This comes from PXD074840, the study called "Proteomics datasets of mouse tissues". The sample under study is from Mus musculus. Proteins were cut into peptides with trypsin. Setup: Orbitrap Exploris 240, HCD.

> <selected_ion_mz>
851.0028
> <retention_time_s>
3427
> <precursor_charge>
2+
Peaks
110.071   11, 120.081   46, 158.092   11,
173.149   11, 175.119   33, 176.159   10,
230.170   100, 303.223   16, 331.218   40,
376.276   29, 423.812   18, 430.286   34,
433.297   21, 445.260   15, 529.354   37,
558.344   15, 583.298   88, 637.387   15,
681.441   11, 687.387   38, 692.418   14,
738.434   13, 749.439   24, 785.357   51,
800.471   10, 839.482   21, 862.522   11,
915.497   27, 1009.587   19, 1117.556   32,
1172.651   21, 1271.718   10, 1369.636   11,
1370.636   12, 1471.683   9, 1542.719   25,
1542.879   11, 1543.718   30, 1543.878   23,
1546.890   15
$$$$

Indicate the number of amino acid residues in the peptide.
12 residues in total.

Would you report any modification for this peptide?
Yes, it is modified: a TMT 6/10/11-plex tag on the N-terminus and a TMT 6/10/11-plex tag on K12.

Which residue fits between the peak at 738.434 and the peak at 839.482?
Taking the difference yields 101.048, in agreement with threonine (T), residue mass 101.048.

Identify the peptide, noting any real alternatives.
[+229.1629]-TVVYGITTGFGK[+229.1629]
How sure: 0.99

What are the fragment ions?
{"120.081": "imm(F)", "230.170": "cleaved tag", "303.223": "a(1)", "331.218": "b(1)", "376.276": "y(1)", "430.286": "b(2)", "433.297": "y(2)", "529.354": "b(3)", "637.387": "y(4)", "692.418": "b(4)", "738.434": "y(5)", "749.439": "b(5)", "839.482": "y(6)", "862.522": "b(6)", "1009.587": "y(8)", "1172.651": "y(9)", "1271.718": "y(10)"}

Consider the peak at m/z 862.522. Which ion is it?
m/z 862.522 corresponds to b(6), i.e. the first 6 residues (TVVYGI), charge 1+.